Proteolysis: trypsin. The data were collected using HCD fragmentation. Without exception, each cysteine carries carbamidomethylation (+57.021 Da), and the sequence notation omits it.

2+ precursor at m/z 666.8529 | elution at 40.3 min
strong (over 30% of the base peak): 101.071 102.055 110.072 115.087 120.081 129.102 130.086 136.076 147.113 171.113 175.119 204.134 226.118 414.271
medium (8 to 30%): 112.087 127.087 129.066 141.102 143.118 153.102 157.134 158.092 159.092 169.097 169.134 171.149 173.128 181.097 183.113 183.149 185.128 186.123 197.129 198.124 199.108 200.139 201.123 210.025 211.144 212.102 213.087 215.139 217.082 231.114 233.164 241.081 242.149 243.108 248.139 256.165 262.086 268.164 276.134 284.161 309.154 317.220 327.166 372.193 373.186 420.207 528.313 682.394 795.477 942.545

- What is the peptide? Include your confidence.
  TPQFLAM(ox)NPLGK - confident, 99%

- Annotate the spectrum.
  101.071 [immonium Q], 129.102 [y1-H2O+], 120.081 [immonium F], 204.134 [y2+], 414.271 [y4+], 171.113 [a2+], 147.113 [y1+], 130.086 [y1-NH3+], 199.108 [b2+], 373.186 [int(PQF)], 327.166 [b3+], 186.123 [y2-H2O+], 181.097 [b2-H2O+], 309.154 [b3-H2O+], 528.313 [y5+], 942.545 [y9-CH4SO+], 795.477 [y8-CH4SO+], 317.220 [y3+], 268.164 [int(PLG)]